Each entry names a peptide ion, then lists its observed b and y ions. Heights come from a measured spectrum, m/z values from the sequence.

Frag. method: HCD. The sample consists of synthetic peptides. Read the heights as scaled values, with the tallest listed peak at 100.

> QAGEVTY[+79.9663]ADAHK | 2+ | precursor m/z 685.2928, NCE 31
147.113 / 9 y1
200.103 / 19 b2
257.124 / 3 b3
284.172 / 14 y2
355.209 / 31 y3
386.167 / 8 b4
443.179 / 10 y7^2+
470.236 / 10 y4
492.713 / 23 y8^2+
541.273 / 19 y5
585.745 / 11 y10^2+
612.240 / 15 b11^2+
621.264 / 7 y11^2+
784.303 / 35 y6
885.350 / 100 y7
984.419 / 54 y8
1113.461 / 9 y9
1170.483 / 41 y10
1223.473 / 2 b11
1241.520 / 8 y11

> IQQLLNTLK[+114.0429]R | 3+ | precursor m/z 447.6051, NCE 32
175.119 / 35 y1
242.150 / 83 b2
265.674 / 2 y3^2+
316.198 / 7 y4^2+
370.208 / 100 b3
373.219 / 4 y5^2+
417.257 / 97 y2
429.761 / 3 y6^2+
483.293 / 48 b4
486.303 / 1 y7^2+
530.341 / 74 y3
614.362 / 8 y9^2+
631.389 / 76 y4
745.432 / 88 y5
811.467 / 2 b7
858.516 / 30 y6
971.600 / 10 y7

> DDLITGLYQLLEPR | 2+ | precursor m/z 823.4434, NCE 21
175.119 / 5 y1
272.172 / 61 y2
344.145 / 38 b3
401.214 / 100 y3
457.229 / 17 b4
514.298 / 7 y4
558.277 / 12 b5
595.332 / 4 y10^2+
615.298 / 8 b6
627.382 / 10 y5
651.874 / 6 y11^2+
728.383 / 12 b7
755.441 / 18 y6
891.446 / 10 b8
918.504 / 37 y7
1019.504 / 7 b9
1031.588 / 11 y8
1088.610 / 30 y9
1132.589 / 27 b10
1189.658 / 55 y10
1245.672 / 37 b11
1302.742 / 5 y11
1374.715 / 17 b12

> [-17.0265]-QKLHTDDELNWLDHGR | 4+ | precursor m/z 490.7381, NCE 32
175.119 / 10 y1
185.103 / 14 y3^2+
232.140 / 17 y2
240.134 / 6 b2
242.617 / 8 y4^2+
245.642 / 11 b4^2+
296.166 / 6 b5^2+
299.159 / 9 y5^2+
353.218 / 3 b3
353.680 / 12 b6^2+
369.199 / 76 y3
392.198 / 16 y6^2+
411.193 / 12 b7^2+
449.220 / 16 y7^2+
475.714 / 10 b8^2+
484.226 / 100 y4
490.277 / 50 b4
505.762 / 12 y8^2+
532.256 / 8 b9^2+
536.578 / 2 y13^3+
570.283 / 3 y9^2+
589.278 / 18 b10^2+
597.310 / 50 y5
627.797 / 7 y10^2+
685.310 / 4 y11^2+
706.352 / 6 b6
783.390 / 16 y6
821.379 / 9 b7
897.433 / 9 y7
950.421 / 20 b8
1063.505 / 10 b9
1177.548 / 16 b10

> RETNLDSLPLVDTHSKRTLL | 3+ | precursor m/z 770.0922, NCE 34
132.102 / 2 y1
286.151 / 3 b2
307.666 / 5 b5^2+
365.180 / 6 b6^2+
387.199 / 2 b3
408.696 / 6 b7^2+
427.764 / 16 y7^2+
465.238 / 5 b8^2+
478.288 / 27 y8^2+
501.242 / 17 b4
502.335 / 6 y4
513.764 / 10 b9^2+
535.801 / 8 y9^2+
570.306 / 2 b10^2+
585.336 / 17 y10^2+
614.326 / 11 b5
630.430 / 13 y5
641.878 / 5 y11^2+
690.404 / 43 y12^2+
717.462 / 44 y6
729.353 / 49 b6
790.462 / 3 y14^2+
816.385 / 70 b7
854.521 / 32 y7
929.469 / 100 b8
955.568 / 33 y8
1070.595 / 51 y9
1139.605 / 24 b10
1169.664 / 30 y10
1238.674 / 6 b11
1282.748 / 13 y11
1353.701 / 21 b12
1379.801 / 32 y12
1454.749 / 5 b13

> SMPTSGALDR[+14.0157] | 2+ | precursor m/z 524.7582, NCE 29
189.135 / 5 y1
219.080 / 6 b2
415.722 / 100 y8^2+
417.246 / 2 y3
488.283 / 2 y4
545.304 / 8 y5
632.336 / 36 y6
733.384 / 25 y7
830.437 / 47 y8

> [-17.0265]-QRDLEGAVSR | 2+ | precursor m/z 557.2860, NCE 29
175.119 / 58 y1
262.151 / 21 y2
268.140 / 43 b2
361.219 / 20 y3
383.167 / 33 b3
432.257 / 7 y4
489.278 / 100 y5
496.251 / 8 b4
618.321 / 40 y6
625.294 / 41 b5
682.315 / 8 b6
731.405 / 46 y7
753.353 / 29 b7
846.432 / 41 y8
852.421 / 42 b8
939.453 / 33 b9

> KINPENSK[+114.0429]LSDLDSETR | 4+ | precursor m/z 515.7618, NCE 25
175.119 / 5 y1
242.186 / 7 b2
246.624 / 17 y4^2+
276.167 / 40 y2
291.666 / 8 b5^2+
304.138 / 8 y5^2+
348.687 / 2 b6^2+
356.229 / 57 b3
360.680 / 5 y6^2+
392.203 / 5 b7^2+
405.209 / 31 y3
453.282 / 27 b4
485.260 / 2 b12^3+
492.241 / 100 y4
513.272 / 8 b8^2+
518.251 / 8 y9^2+
568.939 / 4 y14^3+
569.814 / 8 b9^2+
582.325 / 25 b5
607.268 / 94 y5
613.330 / 5 b10^2+
639.320 / 14 y10^2+
670.844 / 64 b11^2+
682.836 / 16 y11^2+
696.367 / 12 b6
720.352 / 10 y6
727.386 / 8 b12^2+
739.858 / 22 y12^2+
783.400 / 11 b7
784.899 / 12 b13^2+
828.415 / 2 b14^2+
835.379 / 7 y7
922.411 / 12 y8
1025.537 / 2 b8
1035.495 / 7 y9

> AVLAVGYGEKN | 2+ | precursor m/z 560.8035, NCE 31
133.061 / 73 y1
171.113 / 67 b2
261.156 / 25 y2
284.197 / 66 b3
355.234 / 58 b4
383.690 / 7 y7^2+
390.198 / 5 y3
447.220 / 27 y4
454.302 / 9 b5
475.751 / 10 y9^2+
610.283 / 17 y5
667.305 / 100 y6
766.373 / 62 y7
837.410 / 60 y8
950.494 / 60 y9

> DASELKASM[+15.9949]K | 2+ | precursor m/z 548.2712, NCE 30
147.113 / 27 y1
187.071 / 58 b2
274.103 / 21 b3
294.148 / 10 y2
347.202 / 4 y6^2+
381.180 / 13 y3
403.146 / 22 b4
411.723 / 12 y7^2+
452.217 / 32 y4
455.239 / 100 y8^2+
490.758 / 46 y9^2+
580.312 / 37 y5
693.396 / 46 y6
715.362 / 13 b7
802.394 / 8 b8
822.439 / 22 y7
909.471 / 41 y8
949.430 / 10 b9

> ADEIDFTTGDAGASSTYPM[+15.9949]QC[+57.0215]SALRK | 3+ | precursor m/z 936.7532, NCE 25
187.071 / 22 b2
303.214 / 2 y2
316.114 / 62 b3
416.298 / 1 y3
429.198 / 16 b4
544.225 / 15 b5
553.776 / 19 y9^2+
635.308 / 4 y10^2+
685.831 / 3 y11^2+
691.293 / 12 b6
729.347 / 4 y12^2+
772.863 / 5 y13^2+
792.341 / 7 b7
808.382 / 2 y14^2+
836.893 / 14 y15^2+
862.456 / 1 y7
872.411 / 19 y16^2+
893.389 / 3 b8
929.925 / 10 y17^2+
950.410 / 2 b9
958.435 / 53 y18^2+
1008.959 / 55 y19^2+
1059.483 / 87 y20^2+
1106.545 / 14 y9
1133.017 / 49 y21^2+
1190.531 / 100 y22^2+
1247.073 / 20 y23^2+
1269.608 / 3 y10
1311.594 / 4 y24^2+
1544.720 / 2 y13
1672.778 / 1 y15

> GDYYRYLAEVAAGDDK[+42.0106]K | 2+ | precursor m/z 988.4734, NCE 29
147.113 / 19 y1
317.218 / 100 y2
432.245 / 27 y3
547.272 / 6 y4
604.294 / 29 y5
655.283 / 10 b5
675.331 / 29 y6
746.368 / 41 y7
845.436 / 7 y8
902.449 / 30 y15^2+
931.431 / 7 b7
974.479 / 13 y9
1002.468 / 12 b8
1045.516 / 13 y10
1131.510 / 26 b9
1230.579 / 22 b10
1301.616 / 22 b11
1321.663 / 6 y12
1372.653 / 15 b12
1544.702 / 11 b14
1659.729 / 29 b15